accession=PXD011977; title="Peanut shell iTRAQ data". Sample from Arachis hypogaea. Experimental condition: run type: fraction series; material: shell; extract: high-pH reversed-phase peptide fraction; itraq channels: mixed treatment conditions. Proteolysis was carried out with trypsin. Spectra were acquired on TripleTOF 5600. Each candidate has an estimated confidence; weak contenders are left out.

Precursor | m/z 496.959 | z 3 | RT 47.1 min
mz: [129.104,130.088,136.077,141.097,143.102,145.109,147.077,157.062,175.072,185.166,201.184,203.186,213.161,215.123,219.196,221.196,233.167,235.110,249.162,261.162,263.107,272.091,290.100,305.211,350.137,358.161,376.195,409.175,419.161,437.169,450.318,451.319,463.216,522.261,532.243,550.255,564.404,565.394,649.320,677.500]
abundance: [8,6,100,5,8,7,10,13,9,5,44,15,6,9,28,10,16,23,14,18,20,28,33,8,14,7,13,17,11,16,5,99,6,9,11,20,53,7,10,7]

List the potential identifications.
SSDFLVYILK(itraq8)
ID confidence: 0.99

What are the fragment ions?
- immonium Y, 136.08
- a2, 147.08
- b2-H2O, 157.06
- b2, 175.07
- internal LV-CO, 185.17
- internal LV, 213.16
- internal FL-CO, 233.17
- internal FL, 261.16
- b3-H2O, 272.09
- b3, 290.10
- tag ion, 305.21
- internal SDF, 350.14
- a4, 409.18
- b4-H2O, 419.16
- b4, 437.17
- y1, 451.32
- a5, 522.26
- b5-H2O, 532.24
- b5, 550.26
- y2, 564.40
- b6, 649.32

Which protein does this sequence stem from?
Lipoxygenase (Ahy_B09g095845, A0A444XH89), residues 279 to 288 (not unique: other genes encoding it, 2).

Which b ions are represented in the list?
b2, b3, b4, b5 and b6.